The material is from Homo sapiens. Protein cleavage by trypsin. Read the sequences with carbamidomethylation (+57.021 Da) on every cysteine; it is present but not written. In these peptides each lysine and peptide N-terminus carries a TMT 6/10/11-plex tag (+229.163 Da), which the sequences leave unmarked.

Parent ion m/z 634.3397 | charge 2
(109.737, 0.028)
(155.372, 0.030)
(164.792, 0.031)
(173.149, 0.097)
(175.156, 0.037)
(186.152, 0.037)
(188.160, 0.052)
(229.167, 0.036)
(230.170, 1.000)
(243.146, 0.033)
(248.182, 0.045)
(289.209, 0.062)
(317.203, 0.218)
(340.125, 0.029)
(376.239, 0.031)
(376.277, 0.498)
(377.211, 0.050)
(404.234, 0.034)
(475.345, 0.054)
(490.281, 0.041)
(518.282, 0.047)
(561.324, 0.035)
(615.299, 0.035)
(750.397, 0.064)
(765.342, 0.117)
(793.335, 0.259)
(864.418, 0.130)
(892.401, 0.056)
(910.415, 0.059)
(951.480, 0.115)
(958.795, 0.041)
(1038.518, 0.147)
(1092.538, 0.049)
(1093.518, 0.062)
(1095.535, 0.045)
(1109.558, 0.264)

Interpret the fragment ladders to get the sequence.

The neutral mass is 1266.665 Da for the 2+ precursor at m/z 634.3397.

The y series is read from the C-terminus and starts from water plus a proton (19.018):
y1 376.277: +357.259 = K(+229.16)
y2 475.345: +99.068 = V
y4 750.397: +275.052 = a gap that fits C(+57.02) + D (order open)
y6 951.480: +201.083 = a gap that fits N + S (order open)
From the last y ion to the whole peptide (MH+): 316.19 = S with the terminal +229.16

b series | from N-terminus | start H+ (1.007):
b1 317.203: +316.196 = S with the terminal +229.16
b2 404.234: +87.031 = S
b3 518.282: +114.048 = N
b5 793.335: +275.053 = a gap that fits C(+57.02) + D (order open)
b6 892.401: +99.066 = V
(MH+ - H2O) less the final b ion: 357.26 = K(+229.16)

So far the sequence reads SSN<275.053>VK, with masses in place of the unread parts.

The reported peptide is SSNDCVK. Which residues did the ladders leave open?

Gap 275.053 -> DC(+57.02) (275.058)
Total: 1266.664 Da calculated, 1266.665 Da from the precursor.

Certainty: highly likely, 95%
Peak identities:
mz,ion
230.170,whole tag
289.209,a(1)
317.203,b(1)
376.239,a(2)
376.277,y(1)
404.234,b(2)
475.345,y(2)
490.281,a(3)
518.282,b(3)
615.299,b(4)-H2O
750.397,y(4)
765.342,a(5)
793.335,b(5)
892.401,b(6)
951.480,y(6)